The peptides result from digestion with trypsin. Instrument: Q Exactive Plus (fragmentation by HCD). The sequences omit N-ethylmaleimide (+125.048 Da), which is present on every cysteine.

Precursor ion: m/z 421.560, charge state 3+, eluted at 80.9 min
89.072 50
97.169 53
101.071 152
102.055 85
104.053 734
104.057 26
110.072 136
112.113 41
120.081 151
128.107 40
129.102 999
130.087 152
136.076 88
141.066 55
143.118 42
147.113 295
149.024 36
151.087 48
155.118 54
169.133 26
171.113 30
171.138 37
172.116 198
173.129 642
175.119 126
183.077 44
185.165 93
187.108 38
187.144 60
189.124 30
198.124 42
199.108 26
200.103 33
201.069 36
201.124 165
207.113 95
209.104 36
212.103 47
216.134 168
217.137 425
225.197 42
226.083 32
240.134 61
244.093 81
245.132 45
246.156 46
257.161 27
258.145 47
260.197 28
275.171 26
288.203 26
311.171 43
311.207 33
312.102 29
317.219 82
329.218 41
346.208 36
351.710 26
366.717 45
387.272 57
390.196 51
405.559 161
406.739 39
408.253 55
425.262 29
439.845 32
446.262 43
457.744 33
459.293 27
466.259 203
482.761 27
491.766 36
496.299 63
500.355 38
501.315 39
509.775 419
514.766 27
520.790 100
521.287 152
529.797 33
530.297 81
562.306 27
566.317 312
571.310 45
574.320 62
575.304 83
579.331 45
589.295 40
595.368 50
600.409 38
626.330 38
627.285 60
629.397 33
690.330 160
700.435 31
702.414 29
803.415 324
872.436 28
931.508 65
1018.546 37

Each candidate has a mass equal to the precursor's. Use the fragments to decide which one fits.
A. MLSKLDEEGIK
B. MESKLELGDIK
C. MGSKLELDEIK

MLSKLDEEGIK, candidate A. Matched ions (b and y): 13 for A, 4 for B and 3 for C.

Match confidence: 99%
Fragment annotation:
immonium E 102.055
immonium M 104.053
y1-18 129.102
y1-17 130.087
y1 147.113
a2 217.137
b2 245.132
y2 260.197
int LSK-18 311.207
y3 317.219
int LSK 329.218
y4 446.262
y8-17^2 457.744
y8^2 466.259
y9^2 509.775
y10^2 566.317
y5 575.304
y6 690.330
y7 803.415
y8 931.508
y9 1018.546
Likely interfering peptide: TVQDLKDLAQK/3 at m/z 420.24, with b2 201.124, y2 275.171, y3 346.208, y4 459.293, y5 574.320, y6 702.414